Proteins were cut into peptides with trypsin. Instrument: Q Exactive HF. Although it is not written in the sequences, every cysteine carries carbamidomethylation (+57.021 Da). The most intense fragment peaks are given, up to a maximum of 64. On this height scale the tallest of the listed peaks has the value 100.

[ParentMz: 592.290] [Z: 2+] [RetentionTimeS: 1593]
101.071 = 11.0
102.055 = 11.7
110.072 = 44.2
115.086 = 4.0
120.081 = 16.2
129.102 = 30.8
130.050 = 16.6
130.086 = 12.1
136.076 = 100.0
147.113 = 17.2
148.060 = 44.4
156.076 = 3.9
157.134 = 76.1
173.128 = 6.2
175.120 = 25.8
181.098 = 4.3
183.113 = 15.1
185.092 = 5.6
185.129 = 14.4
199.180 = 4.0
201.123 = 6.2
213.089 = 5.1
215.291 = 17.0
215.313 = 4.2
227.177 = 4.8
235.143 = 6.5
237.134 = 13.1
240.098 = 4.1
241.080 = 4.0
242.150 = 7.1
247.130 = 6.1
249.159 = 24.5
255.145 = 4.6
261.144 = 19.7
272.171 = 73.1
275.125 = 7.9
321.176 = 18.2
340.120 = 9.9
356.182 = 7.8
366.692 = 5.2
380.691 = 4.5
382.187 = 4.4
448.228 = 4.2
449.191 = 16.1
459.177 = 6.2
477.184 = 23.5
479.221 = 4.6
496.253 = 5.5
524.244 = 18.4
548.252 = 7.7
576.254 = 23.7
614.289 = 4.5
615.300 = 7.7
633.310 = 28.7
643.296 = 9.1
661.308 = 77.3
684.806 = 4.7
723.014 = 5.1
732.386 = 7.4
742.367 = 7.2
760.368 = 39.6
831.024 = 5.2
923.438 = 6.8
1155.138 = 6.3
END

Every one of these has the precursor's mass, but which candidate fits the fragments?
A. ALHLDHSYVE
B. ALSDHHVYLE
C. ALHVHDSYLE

The answer is B, ALSDHHVYLE. b and y ions matched in the spectrum: 3 for A, 8 for B and 6 for C.

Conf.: 99%
Fragment assignments: immonium E = 102.055 | immonium H = 110.072 | y1-18 = 130.050 | immonium Y = 136.076 | y1 = 148.060 | a2 = 157.134 | int. LS-28 = 173.128 | int. LS-18 = 183.113 | b2 = 185.129 | int. LS = 201.123 | int. HV = 237.134 | int. HH-28 = 247.130 | y2 = 261.144 | int. HH = 275.125 | b7^2 = 380.691 | int. SDHH = 477.184 | a5 = 496.253 | b5 = 524.244 | a6 = 633.310 | b6-18 = 643.296 | b6 = 661.308 | b7-18 = 742.367 | b7 = 760.368 | b8 = 923.438